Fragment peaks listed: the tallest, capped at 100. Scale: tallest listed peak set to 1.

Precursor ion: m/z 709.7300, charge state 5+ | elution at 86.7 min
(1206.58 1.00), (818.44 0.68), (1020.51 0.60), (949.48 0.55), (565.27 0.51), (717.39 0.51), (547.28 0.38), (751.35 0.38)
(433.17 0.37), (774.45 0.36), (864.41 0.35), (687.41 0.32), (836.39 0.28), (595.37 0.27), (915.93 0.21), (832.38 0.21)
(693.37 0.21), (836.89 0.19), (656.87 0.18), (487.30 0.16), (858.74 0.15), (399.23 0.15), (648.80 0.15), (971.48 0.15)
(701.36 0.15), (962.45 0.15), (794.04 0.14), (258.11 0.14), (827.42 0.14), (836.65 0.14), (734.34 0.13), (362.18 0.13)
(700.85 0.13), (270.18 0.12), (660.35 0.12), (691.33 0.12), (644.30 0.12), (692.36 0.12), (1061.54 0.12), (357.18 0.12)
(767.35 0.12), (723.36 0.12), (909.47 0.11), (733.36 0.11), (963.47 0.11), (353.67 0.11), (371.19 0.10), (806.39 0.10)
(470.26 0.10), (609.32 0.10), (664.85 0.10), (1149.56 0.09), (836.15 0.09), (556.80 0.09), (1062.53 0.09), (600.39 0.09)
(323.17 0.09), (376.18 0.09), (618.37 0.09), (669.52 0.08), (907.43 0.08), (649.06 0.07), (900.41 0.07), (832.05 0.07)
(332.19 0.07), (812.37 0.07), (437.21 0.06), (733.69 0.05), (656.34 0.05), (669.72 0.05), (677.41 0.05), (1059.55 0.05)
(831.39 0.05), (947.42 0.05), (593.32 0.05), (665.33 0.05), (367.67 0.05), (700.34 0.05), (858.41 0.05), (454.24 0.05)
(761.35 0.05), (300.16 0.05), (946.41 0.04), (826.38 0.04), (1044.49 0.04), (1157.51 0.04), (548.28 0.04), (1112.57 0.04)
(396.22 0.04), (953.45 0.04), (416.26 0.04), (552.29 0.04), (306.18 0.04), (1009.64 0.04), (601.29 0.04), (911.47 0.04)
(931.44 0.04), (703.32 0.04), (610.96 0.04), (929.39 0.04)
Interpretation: MAPPQNQWPNYEEKPHMHTDSNHSSIAIQR as its M+1 isotope
Probability correct: 50%
Alternative assignments: MAPPQNQWPN(deam)YEEKPHMHTDSNHSSIAIQR (35%)
Source protein: Afadin (AFDN, P55196) | Position in protein: 1242-1271 | Protein's organism: Homo sapiens
Fragment annotation, assuming the first: [(416.26, "y3"), (470.26, "y4-NH3"), (487.30, "y4"), (548.28, "y10-NH3²⁺"), (556.80, "y10²⁺"), (600.39, "y5"), (610.96, "y16³⁺"), (687.41, "y6"), (733.36, "y13²⁺"), (767.35, "b7"), (774.45, "y7"), (794.04, "y20³⁺"), (832.05, "y21³⁺"), (858.41, "y15-H2O²⁺"), (864.41, "y22³⁺"), (907.43, "y16-NH3²⁺"), (915.93, "y16²⁺"), (953.45, "b8"), (971.48, "y17-NH3²⁺"), (1044.49, "y18²⁺"), (1112.57, "y10")]

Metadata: This one is from Homo sapiens. Experimental condition: strain: OVISE; material: cultured cells; genotype: ARID1A mutant with tet-inducible wild-type ARID1A; treatment: vehicle (DMSO); time: 96 h; medium: RPMI 1640 with 10% fetal calf serum. Proteolysis: trypsin. Fragmentation by HCD.